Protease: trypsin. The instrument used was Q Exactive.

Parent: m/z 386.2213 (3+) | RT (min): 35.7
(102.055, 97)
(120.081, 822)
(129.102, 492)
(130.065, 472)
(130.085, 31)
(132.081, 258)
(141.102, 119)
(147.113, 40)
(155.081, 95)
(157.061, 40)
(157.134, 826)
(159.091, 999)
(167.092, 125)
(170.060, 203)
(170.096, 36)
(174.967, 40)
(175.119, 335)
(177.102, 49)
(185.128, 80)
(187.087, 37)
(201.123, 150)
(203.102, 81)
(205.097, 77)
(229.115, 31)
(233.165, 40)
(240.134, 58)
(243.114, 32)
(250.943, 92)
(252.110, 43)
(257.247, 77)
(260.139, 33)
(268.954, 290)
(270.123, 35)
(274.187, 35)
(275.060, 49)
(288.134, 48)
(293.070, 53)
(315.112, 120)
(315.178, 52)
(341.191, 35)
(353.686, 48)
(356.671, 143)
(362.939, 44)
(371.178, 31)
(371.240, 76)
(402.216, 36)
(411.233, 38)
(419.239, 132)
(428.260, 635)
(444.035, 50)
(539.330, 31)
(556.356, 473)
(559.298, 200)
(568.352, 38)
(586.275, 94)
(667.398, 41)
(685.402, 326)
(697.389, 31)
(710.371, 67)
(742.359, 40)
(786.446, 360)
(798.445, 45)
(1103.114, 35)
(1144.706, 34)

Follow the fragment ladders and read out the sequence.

The precursor ion (m/z 386.2213, charge 3+) has a neutral mass of 1155.642 Da.

y ladder (C-terminus first), start = water + proton (19.018):
y1 175.119: +156.101 = R
y2 274.187: +99.068 = V
y3 371.240: +97.053 = P
y4 428.260: +57.020 = G
y5 556.356: +128.096 = K
y6 685.402: +129.046 = E
y7 786.446: +101.044 = T
Going from the last y ion to the whole peptide (MH+): 370.20 = residues left unassigned

Sequence with mass gaps: (370.20 Da)TEKGPVR.

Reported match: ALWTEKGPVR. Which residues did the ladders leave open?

370.20 = ALW (calculated 370.200)
Calculated mass 1155.640 Da; observed 1155.642 Da.

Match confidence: 99%
Annotated peaks: 175.119 is y1, 274.187 is y2, 371.240 is y3, 428.260 is y4, 556.356 is y5, 685.402 is y6, 786.446 is y7, 185.128 is b2, 411.233 is y4-NH3, 539.330 is y5-NH3, 157.134 is a2, 155.081 is internal GP, 260.139 is internal WT-CO, 270.123 is internal WT-H2O, 288.134 is internal WT, 102.055 is immonium E, 159.091 is immonium W